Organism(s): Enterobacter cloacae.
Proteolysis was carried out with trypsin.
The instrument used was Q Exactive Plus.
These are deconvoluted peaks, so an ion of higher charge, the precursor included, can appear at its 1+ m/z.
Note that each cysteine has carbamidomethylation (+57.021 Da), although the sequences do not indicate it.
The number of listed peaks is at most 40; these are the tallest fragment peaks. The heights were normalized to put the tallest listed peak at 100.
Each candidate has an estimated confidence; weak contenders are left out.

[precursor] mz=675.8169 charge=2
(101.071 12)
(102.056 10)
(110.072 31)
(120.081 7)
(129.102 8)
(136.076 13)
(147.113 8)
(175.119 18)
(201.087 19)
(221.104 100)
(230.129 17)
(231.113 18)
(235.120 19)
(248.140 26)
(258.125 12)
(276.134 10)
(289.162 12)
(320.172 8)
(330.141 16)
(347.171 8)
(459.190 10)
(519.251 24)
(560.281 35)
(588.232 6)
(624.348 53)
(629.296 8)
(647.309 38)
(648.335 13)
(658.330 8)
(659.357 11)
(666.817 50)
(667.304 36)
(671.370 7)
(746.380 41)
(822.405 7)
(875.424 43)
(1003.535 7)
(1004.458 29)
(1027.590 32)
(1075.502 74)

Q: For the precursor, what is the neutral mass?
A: 1349.619 Da. Working: subtract the proton mass 1.00728 from the m/z, then multiply by 2.

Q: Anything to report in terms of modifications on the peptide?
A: Nope.

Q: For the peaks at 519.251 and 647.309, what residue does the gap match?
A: Difference 128.058, in line with glutamine (Q) (residue mass 128.059).

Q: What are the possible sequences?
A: {"QFAEEVQTENR": 0.99}

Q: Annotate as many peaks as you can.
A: {"y1": 175.119, "y2": 289.162, "y4": 519.251, "y5": 647.309, "y6": 746.380, "y7": 875.424, "y8": 1004.458, "y9": 1075.502, "b2": 276.134, "b3": 347.171, "y5-18": 629.296, "b2-18": 258.125, "b3-17": 330.141, "b4-17": 459.190, "b5-17": 588.232, "a1": 101.071, "a2": 248.140, "precursor-18^2": 666.817, "precursor-17^2": 667.304, "internal AE": 201.087, "E immonium": 102.056, "F immonium": 120.081}